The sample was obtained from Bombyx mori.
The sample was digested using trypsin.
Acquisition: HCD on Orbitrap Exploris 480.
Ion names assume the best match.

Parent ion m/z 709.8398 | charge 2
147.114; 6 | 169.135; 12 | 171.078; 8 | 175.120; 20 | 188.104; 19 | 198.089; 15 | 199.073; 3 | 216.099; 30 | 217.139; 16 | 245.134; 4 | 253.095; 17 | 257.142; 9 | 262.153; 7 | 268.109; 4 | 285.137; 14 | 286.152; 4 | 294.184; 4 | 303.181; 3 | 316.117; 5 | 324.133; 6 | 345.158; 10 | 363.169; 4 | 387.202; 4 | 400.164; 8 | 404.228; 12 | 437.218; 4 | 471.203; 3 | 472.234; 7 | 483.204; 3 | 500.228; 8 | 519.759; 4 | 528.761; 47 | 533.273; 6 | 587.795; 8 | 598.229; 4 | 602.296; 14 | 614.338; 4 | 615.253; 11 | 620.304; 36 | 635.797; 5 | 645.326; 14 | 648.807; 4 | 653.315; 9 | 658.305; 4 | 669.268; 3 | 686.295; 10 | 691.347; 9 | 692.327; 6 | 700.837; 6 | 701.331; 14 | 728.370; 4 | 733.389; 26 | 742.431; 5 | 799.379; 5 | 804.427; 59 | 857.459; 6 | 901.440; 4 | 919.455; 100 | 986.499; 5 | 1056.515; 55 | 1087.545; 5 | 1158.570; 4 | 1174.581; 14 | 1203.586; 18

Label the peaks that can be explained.
175.120 = y1, 303.181 = y2, 404.228 = y3, 533.273 = y4, 620.304 = y5, 733.389 = y6, 804.427 = y7, 919.455 = y8, 1056.515 = y9, 528.761 = y9++, 1203.586 = y10, 602.296 = y10++, 216.099 = b2, 363.169 = b3, 500.228 = b4, 615.253 = b5, 686.295 = b6, 799.379 = b7, 286.152 = y2-NH3, 387.202 = y3-NH3, 901.440 = y8-H2O, 519.759 = y9-H2O++, 198.089 = b2-H2O, 199.073 = b2-NH3, 345.158 = b3-H2O, 483.204 = b4-NH3, 598.229 = b5-NH3, 669.268 = b6-NH3, 188.104 = a2, 472.234 = a4, 700.837 = precursor-H2O++, 701.331 = precursor-NH3++, 253.095 = HD internal, 257.142 = FH-CO internal, 285.137 = FH internal, 324.133 = HDA internal, 400.164 = FHD internal, 437.218 = HDAI internal, 471.203 = FHDA internal

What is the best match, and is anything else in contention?
NTFHDAISETQR, secure, 99%